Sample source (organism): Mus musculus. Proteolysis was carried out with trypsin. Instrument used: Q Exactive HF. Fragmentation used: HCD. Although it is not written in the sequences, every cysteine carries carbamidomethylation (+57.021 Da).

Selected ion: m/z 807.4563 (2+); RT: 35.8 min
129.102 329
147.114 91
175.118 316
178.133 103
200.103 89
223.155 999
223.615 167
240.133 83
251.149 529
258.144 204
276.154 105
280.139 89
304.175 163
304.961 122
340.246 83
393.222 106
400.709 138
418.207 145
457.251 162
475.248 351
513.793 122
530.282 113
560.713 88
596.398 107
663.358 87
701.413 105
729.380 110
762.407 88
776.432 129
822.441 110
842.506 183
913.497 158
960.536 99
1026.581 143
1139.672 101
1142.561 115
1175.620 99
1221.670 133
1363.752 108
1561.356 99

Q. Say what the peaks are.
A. 147.11 -> y1+ +K | 276.15 -> y2+ +E | 475.25 -> y4+ +AQ | 701.41 -> y6+ +LI | 1363.75 -> y13+ | 251.15 -> b2+ +HI | 393.22 -> b4+ +AA | 530.28 -> b5+ +H | 729.38 -> b7+ +AQ | 400.71 -> b8++ +A | 913.50 -> b9+ +I | 457.25 -> b9++ | 1026.58 -> b10+ +L | 513.79 -> b10++ | 1139.67 -> b11+ +I | 129.10 -> y1-H2O+ | 258.14 -> y2-H2O+ | 304.18 -> b3-H2O+ | 223.16 -> a2+ | 200.10 -> internal AQ | 280.14 -> internal AAH

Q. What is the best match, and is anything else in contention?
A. HIAAHAQAILIAQEK (confident)

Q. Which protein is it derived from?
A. Hyaluronan mediated motility receptor (Hmmr, Q00547), residues 430 to 444.

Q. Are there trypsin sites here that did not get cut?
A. None were missed.

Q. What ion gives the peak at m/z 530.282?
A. For m/z 530.282, the assignment is b5+: the first 5 residues (HIAAH), charge 1+.

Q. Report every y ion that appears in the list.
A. y1, y2, y4, y6 and y13.